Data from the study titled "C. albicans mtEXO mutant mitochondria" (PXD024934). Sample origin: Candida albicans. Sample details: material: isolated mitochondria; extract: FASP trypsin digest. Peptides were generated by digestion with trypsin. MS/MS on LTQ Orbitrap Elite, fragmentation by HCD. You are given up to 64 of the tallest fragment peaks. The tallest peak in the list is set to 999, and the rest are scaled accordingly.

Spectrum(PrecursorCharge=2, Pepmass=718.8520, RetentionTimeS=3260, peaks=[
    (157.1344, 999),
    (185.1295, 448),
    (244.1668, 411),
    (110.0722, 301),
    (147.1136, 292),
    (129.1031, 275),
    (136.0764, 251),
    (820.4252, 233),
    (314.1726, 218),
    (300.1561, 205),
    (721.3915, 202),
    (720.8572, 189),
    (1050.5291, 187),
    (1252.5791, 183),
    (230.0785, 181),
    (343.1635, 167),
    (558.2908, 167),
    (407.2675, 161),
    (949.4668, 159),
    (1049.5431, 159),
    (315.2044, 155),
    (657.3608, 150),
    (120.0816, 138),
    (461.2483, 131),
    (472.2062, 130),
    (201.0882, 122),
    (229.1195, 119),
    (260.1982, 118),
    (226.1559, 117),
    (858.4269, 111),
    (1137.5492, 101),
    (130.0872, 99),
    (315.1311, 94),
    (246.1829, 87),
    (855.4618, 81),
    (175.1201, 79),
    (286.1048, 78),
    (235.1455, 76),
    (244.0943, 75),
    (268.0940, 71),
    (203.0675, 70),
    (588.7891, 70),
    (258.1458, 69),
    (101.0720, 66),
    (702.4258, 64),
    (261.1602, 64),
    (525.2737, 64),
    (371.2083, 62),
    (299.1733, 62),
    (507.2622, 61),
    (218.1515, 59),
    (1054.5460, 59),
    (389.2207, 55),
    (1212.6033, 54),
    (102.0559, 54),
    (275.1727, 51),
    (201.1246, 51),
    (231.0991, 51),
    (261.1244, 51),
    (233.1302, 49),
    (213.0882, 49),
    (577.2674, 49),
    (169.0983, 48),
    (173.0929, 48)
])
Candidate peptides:
#1 ALDSTEYVNEAPK - almost certain, 99%
Modified residues: none
Elemental formula: C62H97N15O24
Calculated mass: 1435.6831 Da
Mass error: +4.4 ppm
Explained intensity: 58%
Cleavages seen: 9 of 12
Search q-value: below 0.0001
Source protein: Major facilitator superfamily (MFS) profile domain-containing protein (CAALFM_C403700WA, A0A1D8PLV7)
Position in protein: 522-534
Measured neutral mass: 1435.689 Da
Order not shown by the fragments: A1-L2, S4-T5, N9-E10
Ion assignments: 102.0559 is imm(E), 129.1031 is y1-18, 130.0872 is y1-17, 136.0764 is imm(Y), 147.1136 is y1, 157.1344 is a2, 169.0983 is int(AP), 173.0929 is int(EA-28), 185.1295 is b2, 201.0882 is int(EA), 201.1246 is int(LD-28), 203.0675 is int(DS), 213.0882 is int(TE-18), 226.1559 is y2-18, 229.1195 is int(LD), 231.0991 is int(TE), 244.0943 is int(NE), 244.1668 is y2, 300.1561 is b3, 315.1311 is int(NEA), 315.2044 is y3, 343.1635 is int(VNE), 558.2908 is y5, 657.3608 is y6, 820.4252 is y7, 949.4668 is y8, 1137.5492 is y10, 1252.5791 is y11